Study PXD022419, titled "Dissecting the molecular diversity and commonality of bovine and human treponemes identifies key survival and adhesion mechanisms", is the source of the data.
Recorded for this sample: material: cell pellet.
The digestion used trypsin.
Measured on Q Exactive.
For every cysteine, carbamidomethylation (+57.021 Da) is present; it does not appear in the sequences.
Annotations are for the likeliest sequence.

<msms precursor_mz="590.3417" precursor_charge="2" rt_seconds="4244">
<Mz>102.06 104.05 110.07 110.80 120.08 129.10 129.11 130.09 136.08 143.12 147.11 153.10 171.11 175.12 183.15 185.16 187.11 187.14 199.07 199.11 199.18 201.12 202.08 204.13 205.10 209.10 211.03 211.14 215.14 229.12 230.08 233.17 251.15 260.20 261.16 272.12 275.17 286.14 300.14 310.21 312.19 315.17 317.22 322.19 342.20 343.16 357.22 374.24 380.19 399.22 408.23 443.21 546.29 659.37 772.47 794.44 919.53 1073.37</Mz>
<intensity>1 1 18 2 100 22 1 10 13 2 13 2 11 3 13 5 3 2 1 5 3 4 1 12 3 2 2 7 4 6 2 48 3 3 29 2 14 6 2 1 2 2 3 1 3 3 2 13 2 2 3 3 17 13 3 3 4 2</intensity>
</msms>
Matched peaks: 147.11 = y1 | 204.13 = y2 | 275.17 = y3 | 374.24 = y4 | 546.29 = y6 | 659.37 = y7 | 772.47 = y8 | 919.53 = y9 | 261.16 = b2 | 408.23 = b3 | 129.10 = y1-H2O | 130.09 = y1-NH3 | 187.11 = y2-NH3 | 357.22 = y4-NH3 | 233.17 = a2 | 143.12 = IG-CO internal | 171.11 = IG internal | 272.12 = GDV internal | 286.14 = IGD internal | 343.16 = GDVA internal | 399.22 = LIGD internal | 120.08 = F immonium
Ranked matches:
1) FLFLIGDVAGK (0.99)
Molecular formula: C58H90N12O14 | Calculated monoisotopic mass: 1178.6699 Da | Precursor mass error: -0.9 ppm | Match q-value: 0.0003 | Residues whose order the peaks leave open: F1-L2, G6-D7